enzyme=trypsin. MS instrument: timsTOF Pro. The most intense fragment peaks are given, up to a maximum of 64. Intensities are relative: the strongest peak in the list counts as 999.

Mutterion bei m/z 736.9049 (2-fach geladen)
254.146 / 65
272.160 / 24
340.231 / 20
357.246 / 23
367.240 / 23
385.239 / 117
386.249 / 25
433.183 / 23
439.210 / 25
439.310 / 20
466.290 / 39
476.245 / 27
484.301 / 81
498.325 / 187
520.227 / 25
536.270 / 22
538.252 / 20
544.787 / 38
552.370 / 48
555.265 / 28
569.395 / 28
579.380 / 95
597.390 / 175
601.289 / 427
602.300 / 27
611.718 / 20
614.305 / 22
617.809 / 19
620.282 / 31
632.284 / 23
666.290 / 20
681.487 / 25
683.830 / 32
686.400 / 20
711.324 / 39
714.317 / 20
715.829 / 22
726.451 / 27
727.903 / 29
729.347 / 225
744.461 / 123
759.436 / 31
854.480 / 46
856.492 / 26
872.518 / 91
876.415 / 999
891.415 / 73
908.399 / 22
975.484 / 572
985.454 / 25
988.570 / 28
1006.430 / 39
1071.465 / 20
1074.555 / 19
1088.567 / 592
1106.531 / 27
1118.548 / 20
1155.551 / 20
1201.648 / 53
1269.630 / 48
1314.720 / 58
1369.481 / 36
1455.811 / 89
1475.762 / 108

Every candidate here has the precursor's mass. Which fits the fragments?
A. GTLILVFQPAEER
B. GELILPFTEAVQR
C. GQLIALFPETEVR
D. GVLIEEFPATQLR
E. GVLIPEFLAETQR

Option A: GTLILVFQPAEER. How many b and y ions match? 13 for A, 0 for B, 0 for C, 0 for D and 0 for E.

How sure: 0.99
Peak labels:
- 254.146: b3-H2O
- 272.160: b3
- 357.246: a4
- 385.239: b4
- 498.325: b5
- 536.270: y9-NH3²⁺
- 544.787: y9²⁺
- 569.395: a6
- 579.380: b6-H2O
- 597.390: b6
- 601.289: y5
- 726.451: b7-H2O
- 727.903: prec-H2O²⁺
- 729.347: y6
- 744.461: b7
- 872.518: b8
- 876.415: y7
- 975.484: y8
- 1088.567: y9
- 1201.648: y10